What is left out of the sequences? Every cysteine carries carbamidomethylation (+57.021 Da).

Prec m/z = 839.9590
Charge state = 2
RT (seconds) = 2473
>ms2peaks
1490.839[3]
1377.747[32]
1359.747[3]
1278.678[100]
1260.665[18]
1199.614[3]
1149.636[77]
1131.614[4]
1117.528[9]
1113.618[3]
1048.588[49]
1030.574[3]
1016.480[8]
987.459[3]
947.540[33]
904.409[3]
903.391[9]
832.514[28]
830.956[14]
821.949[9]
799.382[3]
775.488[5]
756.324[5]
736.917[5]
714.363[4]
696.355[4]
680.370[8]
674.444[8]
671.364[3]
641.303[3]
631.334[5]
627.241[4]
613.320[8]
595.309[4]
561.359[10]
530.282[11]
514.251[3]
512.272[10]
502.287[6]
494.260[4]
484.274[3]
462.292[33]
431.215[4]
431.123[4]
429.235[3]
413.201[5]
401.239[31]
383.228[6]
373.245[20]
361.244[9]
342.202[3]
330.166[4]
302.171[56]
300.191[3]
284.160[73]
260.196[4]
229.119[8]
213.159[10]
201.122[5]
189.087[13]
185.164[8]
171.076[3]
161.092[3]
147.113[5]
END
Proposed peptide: TSLVETTDGTLVTTIK
Est. probability: 99%
Formula: C72H127N17O28 | Bond coverage: 14 of 15 | Precursor neutral mass: 1677.903 Da
Peak labels:
1278.678	y12
1149.636	y11
284.160	b3-H2O
302.171	b3
1048.588	y10
947.540	y9
462.292	y4
1377.747	y13
401.239	b4
832.514	y8
373.245	a4
1260.665	y12-H2O
830.956	prec-H2O^2
189.087	b2
530.282	b5
561.359	y5
512.272	b5-H2O
213.159	internal-LV
361.244	y3
674.444	y6
680.370	y13-H2O^2
613.320	b6-H2O
185.164	internal-LV-CO
229.119	internal-VE
502.287	a5
383.228	b4-H2O
147.113	y1
631.334	b6
775.488	y7
736.917	y14-H2O^2
201.122	internal-SL
714.363	b7-H2O
431.215	internal-VETT
260.196	y2
330.166	internal-VET
342.202	internal-LVE
300.191	internal-SLV
1030.574	y10-H2O
1199.614	b12-H2O
1359.747	y13-H2O
171.076	b2-H2O
429.235	internal-SLVE
987.459	b10-H2O
1490.839	y14
161.092	a2

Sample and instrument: Sample conditions: run type: standard. The experiment used HCD for fragmentation. The sample consists of synthetic peptides.